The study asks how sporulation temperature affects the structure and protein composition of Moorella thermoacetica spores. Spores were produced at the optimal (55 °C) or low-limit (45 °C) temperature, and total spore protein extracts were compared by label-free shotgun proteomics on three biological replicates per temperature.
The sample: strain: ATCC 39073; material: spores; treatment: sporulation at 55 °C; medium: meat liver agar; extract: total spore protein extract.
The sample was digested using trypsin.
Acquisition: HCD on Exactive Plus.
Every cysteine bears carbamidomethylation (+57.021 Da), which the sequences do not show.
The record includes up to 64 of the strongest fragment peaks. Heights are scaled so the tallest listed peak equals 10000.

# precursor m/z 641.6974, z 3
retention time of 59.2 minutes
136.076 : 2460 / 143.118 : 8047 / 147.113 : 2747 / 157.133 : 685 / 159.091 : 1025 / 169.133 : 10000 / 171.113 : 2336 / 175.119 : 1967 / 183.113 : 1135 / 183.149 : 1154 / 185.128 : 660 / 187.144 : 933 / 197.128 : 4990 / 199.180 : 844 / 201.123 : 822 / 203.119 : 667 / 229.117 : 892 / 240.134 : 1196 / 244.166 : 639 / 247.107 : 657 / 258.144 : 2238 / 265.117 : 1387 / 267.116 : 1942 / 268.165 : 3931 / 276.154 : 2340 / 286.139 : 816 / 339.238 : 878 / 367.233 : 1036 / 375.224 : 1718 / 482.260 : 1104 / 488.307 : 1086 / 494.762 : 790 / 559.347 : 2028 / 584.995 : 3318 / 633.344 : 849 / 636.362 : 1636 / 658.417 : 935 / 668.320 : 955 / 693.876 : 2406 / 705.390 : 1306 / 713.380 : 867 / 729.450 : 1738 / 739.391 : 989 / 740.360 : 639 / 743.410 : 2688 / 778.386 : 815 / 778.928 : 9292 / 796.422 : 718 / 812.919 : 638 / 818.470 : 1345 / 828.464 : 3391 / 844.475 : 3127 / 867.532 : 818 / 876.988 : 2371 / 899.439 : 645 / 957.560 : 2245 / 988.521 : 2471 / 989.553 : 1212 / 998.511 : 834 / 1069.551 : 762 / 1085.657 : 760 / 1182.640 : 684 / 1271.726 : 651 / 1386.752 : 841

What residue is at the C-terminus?
It is lysine (K).

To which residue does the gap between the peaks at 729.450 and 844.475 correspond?
Gap of 115.025 observed, consistent with residue mass 115.027 for aspartate (D).

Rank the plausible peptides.
GIPVAVDGEKLDAVALVEK (secure)

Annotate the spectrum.
147.113 (y1 +K) | 276.154 (y2 +E) | 375.224 (y3 +V) | 488.307 (y4 +L) | 559.347 (y5 +A) | 658.417 (y6 +V) | 729.450 (y7 +A) | 844.475 (y8 +D) | 957.560 (y9 +L) | 1085.657 (y10 +K) | 1271.726 (y12 +GE) | 636.362 (y12(2+)) | 1386.752 (y13 +D) | 693.876 (y13(2+)) | 743.410 (y14(2+) +V) | 778.928 (y15(2+) +A) | 828.464 (y16(2+) +V) | 876.988 (y17(2+) +P) | 584.995 (y17(3+)) | 171.113 (b2 +GI) | 268.165 (b3 +P) | 367.233 (b4 +V) | 633.344 (b13(2+)) | 258.144 (y2-18) | 143.118 (a2) | 339.238 (a4) | 157.133 (internal-AL-28) | 169.133 (internal-PV-28) | 185.128 (internal-AL) | 197.128 (internal-PV) | 201.123 (internal-LD-28) | 229.117 (internal-LD) | 286.139 (internal-AVD) | 482.260 (internal-PVAVD)